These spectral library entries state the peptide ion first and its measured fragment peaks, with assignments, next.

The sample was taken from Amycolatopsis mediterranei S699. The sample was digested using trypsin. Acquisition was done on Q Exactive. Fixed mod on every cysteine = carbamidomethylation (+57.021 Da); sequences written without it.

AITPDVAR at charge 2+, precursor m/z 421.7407
60.04 | 4
70.07 | 92 "immonium P"
72.08 | 24 "immonium V"
74.06 | 8 "immonium T"
84.04 | 9
84.08 | 5
86.10 | 100 "immonium L/I"
87.06 | 3
88.04 | 3 "immonium D"
102.06 | 3
110.07 | 3
115.09 | 2
129.10 | 12
130.09 | 4
131.08 | 29
141.10 | 33
143.12 | 6 "int VA-CO"
147.11 | 7
157.13 | 46 "a2"
159.08 | 21
169.10 | 53
171.11 | 5 "int VA"
175.12 | 14 "y1"
185.13 | 27 "b2"
187.07 | 12
200.14 | 10
208.42 | 4
213.09 | 2 "int PD"
215.14 | 1 "int IT"
228.13 | 3
240.13 | 3
246.16 | 3 "y2"
271.67 | 5
279.16 | 23 "y5(2+)"
282.18 | 6
286.18 | 4 "b3"
297.15 | 7
303.20 | 3
320.67 | 3 "y6-H2O(2+)"
329.68 | 6 "y6(2+)"
342.21 | 49
345.22 | 18 "y3"
368.23 | 6
372.20 | 1
374.24 | 4
383.72 | 3
396.22 | 5
402.24 | 40
404.23 | 3
405.21 | 3
412.73 | 3 "precursor-H2O(2+)"
460.25 | 11 "y4"
483.27 | 2
510.28 | 5
515.33 | 52
542.33 | 32
557.30 | 34 "y5"
582.34 | 3
586.37 | 38
614.33 | 5
655.40 | 2
658.35 | 18 "y6"
683.42 | 19
695.41 | 2
How sure: 99%

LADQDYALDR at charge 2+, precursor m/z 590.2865
84.04 | 10 "immonium Q-NH3"
84.08 | 2
86.10 | 100 "immonium L/I"
101.07 | 5 "immonium Q"
102.06 | 2
110.07 | 2
112.09 | 2 "immonium R-NH3"
129.10 | 6
133.06 | 9
136.08 | 4 "immonium Y"
143.12 | 2
157.13 | 52 "a2"
158.09 | 2 "y1-NH3"
159.08 | 2 "int AD-CO"
160.04 | 5
173.13 | 5
175.12 | 44 "y1"
178.05 | 31
185.13 | 36 "b2"
187.07 | 5 "int AD"
208.27 | 4
210.02 | 12
212.02 | 7
215.14 | 2
226.08 | 2
227.07 | 4
227.11 | 2
244.09 | 14 "int DQ"
273.12 | 2 "y2-NH3"
290.15 | 11 "y2"
298.17 | 9
300.15 | 11 "b3"
315.13 | 2 "int ADQ"
317.18 | 5
342.09 | 4
350.14 | 2 "int DYA"
359.12 | 8 "int DQD"
403.23 | 19 "y3"
431.71 | 4 "y7-H2O(2+)"
474.27 | 29 "y4"
489.71 | 2 "y8-NH3(2+)"
532.27 | 6
637.33 | 45 "y5"
647.30 | 2
664.84 | 21
722.35 | 9
735.34 | 2
752.36 | 42 "y6"
760.38 | 2
784.40 | 2
785.88 | 2
834.41 | 4
839.91 | 2
848.41 | 24
863.39 | 15 "y7-NH3"
880.42 | 21 "y7"
889.42 | 2
960.41 | 2
977.43 | 2 "y8-H2O"
978.42 | 2
995.44 | 50 "y8"
1049.46 | 2 "y9-NH3"
1066.48 | 23 "y9"
1085.55 | 7
How sure: 99%

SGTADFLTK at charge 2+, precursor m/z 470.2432
70.07 | 15
72.08 | 24
74.06 | 70 "immonium T"
84.04 | 51
84.08 | 30 "immonium K-NH3"
86.10 | 100 "immonium L/I"
110.07 | 12
113.07 | 8
117.07 | 47 "a2"
120.08 | 27 "immonium F"
127.09 | 12
129.10 | 36 "y1-H2O"
130.09 | 24 "y1-NH3"
131.08 | 7 "int GT-CO"
136.08 | 10
141.07 | 7 "int GT-H2O"
145.06 | 56 "b2"
145.10 | 30 "int TA-CO"
147.11 | 53 "y1"
155.08 | 17 "int TA-H2O"
159.08 | 15 "int GT"
169.13 | 7
173.09 | 18 "int TA"
173.13 | 21
175.12 | 25
185.16 | 31
196.14 | 10
197.13 | 11
200.10 | 33
213.16 | 7
214.15 | 11
218.11 | 7 "a3"
228.10 | 23 "b3-H2O"
230.15 | 15 "y2-H2O"
246.11 | 23 "b3"
248.16 | 82 "y2"
263.10 | 10 "int DF"
270.11 | 7
271.14 | 19
299.13 | 14 "b4-H2O"
307.19 | 13
334.14 | 16 "int ADF"
361.24 | 25 "y3"
376.18 | 8 "int DFL"
389.21 | 19 "y7-H2O(2+)"
396.15 | 8
414.16 | 13 "b5-H2O"
417.24 | 12
417.72 | 80 "y8-H2O(2+)"
461.24 | 26 "precursor-H2O(2+)"
462.27 | 19
508.31 | 45 "y4"
543.29 | 9
561.23 | 10 "b6-H2O"
599.83 | 76
613.37 | 25
623.34 | 79 "y5"
649.37 | 30
694.38 | 95 "y6"
700.40 | 26
739.38 | 9
795.42 | 29 "y7"
834.43 | 8 "y8-H2O"
852.44 | 10 "y8"
How sure: 99%

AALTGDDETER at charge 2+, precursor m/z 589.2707
84.04 | 1 "immonium E-H2O"
84.08 | 3
86.10 | 100 "immonium L/I"
87.09 | 1
102.06 | 1 "immonium E"
115.09 | 22 "a2"
129.10 | 6
142.12 | 4
143.08 | 24 "b2"
147.11 | 3
152.11 | 3
157.13 | 4 "int AL-CO"
159.08 | 3 "int TG"
169.13 | 1
175.12 | 13 "y1"
185.13 | 4 "int AL"
187.14 | 12 "int LT-CO"
197.13 | 3 "int LT-H2O"
200.14 | 4
208.22 | 4
210.03 | 1
211.14 | 7
215.14 | 15 "int LT"
234.14 | 4
256.16 | 12 "b3"
283.14 | 2
286.17 | 4 "int ALT"
304.16 | 3 "y2"
339.20 | 1 "b4-H2O"
357.21 | 5 "b4"
405.21 | 8 "y3"
453.19 | 3
462.19 | 5
509.73 | 9
534.25 | 10 "y4"
536.25 | 3
537.28 | 3
545.25 | 7
550.24 | 1
580.77 | 4
581.79 | 1
632.26 | 1
649.28 | 13 "y5"
650.28 | 14
764.30 | 8 "y6"
765.30 | 13
805.29 | 1
821.32 | 32 "y7"
822.33 | 71
844.40 | 1
845.41 | 4
846.42 | 5
879.35 | 3
905.36 | 5
906.35 | 3
922.37 | 29 "y8"
923.38 | 85
925.37 | 4
932.35 | 2
933.36 | 9
945.48 | 3
951.41 | 3
1018.44 | 4 "y9-NH3"
1036.46 | 16
How sure: 99%